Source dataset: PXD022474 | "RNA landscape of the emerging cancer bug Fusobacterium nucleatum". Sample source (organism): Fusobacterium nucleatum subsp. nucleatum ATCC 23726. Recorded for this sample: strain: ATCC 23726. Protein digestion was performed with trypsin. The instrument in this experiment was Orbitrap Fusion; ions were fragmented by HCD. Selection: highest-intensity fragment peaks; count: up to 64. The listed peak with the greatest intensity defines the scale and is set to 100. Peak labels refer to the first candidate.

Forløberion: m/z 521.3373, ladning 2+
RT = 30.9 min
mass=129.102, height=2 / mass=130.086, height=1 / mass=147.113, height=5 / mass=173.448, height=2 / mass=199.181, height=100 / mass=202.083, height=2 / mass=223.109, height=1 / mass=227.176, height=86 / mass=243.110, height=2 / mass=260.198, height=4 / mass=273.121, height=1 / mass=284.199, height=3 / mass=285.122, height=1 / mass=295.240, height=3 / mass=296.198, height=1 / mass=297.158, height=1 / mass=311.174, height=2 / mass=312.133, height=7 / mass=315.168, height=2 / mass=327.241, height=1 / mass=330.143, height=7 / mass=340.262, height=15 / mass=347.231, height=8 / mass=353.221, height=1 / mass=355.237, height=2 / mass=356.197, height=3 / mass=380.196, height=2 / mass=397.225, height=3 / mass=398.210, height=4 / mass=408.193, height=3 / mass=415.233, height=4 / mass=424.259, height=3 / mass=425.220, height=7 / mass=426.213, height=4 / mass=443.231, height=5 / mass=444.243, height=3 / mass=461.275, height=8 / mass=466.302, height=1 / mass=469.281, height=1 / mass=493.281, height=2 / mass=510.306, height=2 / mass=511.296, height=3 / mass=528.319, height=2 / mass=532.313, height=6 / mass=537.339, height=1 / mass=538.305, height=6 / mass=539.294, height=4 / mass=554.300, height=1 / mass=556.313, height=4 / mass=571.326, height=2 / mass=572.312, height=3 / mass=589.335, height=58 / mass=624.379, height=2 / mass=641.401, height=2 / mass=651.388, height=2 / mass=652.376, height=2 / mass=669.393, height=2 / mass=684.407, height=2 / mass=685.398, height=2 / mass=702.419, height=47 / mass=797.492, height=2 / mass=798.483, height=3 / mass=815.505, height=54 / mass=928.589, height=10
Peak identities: y1 at 147.113; y2 at 260.198; y3 at 347.231; y4 at 461.275; y5 at 532.313; y6 at 589.335; y7 at 702.419; y8 at 815.505; y9 at 928.589; b2 at 227.176; b3 at 340.262; y1-18 at 129.102; y1-17 at 130.086; y6-18 at 571.326; y6-17 at 572.312; y7-18 at 684.407; y7-17 at 685.398; y8-18 at 797.492; y8-17 at 798.483; a2 at 199.181; NS internal at 202.083; GAN internal at 243.110; ANS internal at 273.121; LLG internal at 284.199; NSI-18 internal at 297.158; NSI internal at 315.168; GANS internal at 330.143; LLGA internal at 355.237; LGAN internal at 356.197
Proposed sequence: ILLLGANSIK
Conf.: 99%
Other contenders: none in contention
Modifications: none
Formula: C48H88N12O13
Calculated monoisotopic mass: 1040.6594 Da
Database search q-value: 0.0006
Organism: Fusobacterium nucleatum
Order not shown by the fragments: none